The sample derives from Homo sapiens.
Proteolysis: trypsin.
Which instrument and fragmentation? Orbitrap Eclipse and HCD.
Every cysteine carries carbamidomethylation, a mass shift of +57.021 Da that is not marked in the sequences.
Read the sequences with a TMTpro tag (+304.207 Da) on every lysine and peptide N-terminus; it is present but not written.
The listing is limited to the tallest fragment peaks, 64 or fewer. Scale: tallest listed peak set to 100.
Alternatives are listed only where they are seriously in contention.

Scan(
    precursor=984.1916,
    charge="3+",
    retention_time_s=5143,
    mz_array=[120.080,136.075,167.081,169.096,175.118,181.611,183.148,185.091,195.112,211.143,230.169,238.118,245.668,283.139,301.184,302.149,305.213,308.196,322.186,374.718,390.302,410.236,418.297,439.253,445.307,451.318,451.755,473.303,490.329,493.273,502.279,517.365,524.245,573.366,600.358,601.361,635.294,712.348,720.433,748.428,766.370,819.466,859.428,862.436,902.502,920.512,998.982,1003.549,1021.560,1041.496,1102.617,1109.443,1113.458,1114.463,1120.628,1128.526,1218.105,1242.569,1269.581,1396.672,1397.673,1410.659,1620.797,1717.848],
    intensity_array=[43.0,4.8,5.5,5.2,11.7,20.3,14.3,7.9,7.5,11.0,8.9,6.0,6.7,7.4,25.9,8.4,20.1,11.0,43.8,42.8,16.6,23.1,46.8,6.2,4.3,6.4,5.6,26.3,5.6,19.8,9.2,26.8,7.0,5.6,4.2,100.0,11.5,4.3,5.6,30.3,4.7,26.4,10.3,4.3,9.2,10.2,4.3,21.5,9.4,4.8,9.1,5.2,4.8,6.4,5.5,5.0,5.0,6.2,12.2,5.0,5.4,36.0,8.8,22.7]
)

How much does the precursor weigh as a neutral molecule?
Neutral mass: 2949.553 Da; formula: (m/z − 1.00728) × 3.

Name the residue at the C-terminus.
Arginine [R].

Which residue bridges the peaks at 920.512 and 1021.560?
Observed difference: 101.048. Matching residue: threonine (T). Residue mass: 101.048.

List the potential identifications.
PAQFATTVLPPIPANSFQLESDFR
P(correct): 99%

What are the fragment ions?
F immonium at 120.080, internal-PA at 169.096, y1 at 175.118, internal-LP-CO at 183.148, internal-PP at 195.112, internal-LP at 211.143, internal-PAN at 283.139, intact tag at 305.213, internal-LPP at 308.196, y2 at 322.186, a2 at 445.307, b2 at 473.303, internal-PIPAN at 493.273, y4 at 524.245, a3 at 573.366, b3 at 601.361, a4 at 720.433, b4 at 748.428, y6 at 766.370, b5 at 819.466, y15^2 at 859.428, b6-H2O at 902.502, b6 at 920.512, b7-H2O at 1003.549, b7 at 1021.560, y8 at 1041.496, b8-H2O at 1102.617, b8 at 1120.628, y9 at 1128.526, y10 at 1242.569, y12 at 1410.659, y14 at 1620.797, y15 at 1717.848

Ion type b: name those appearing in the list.
b2, b3, b4, b5, b6, b7 and b8.

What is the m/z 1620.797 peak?
The peak at m/z 1620.797 belongs to y14, i.e. the last 14 residues (PIPANSFQLESDFR), charge 1+.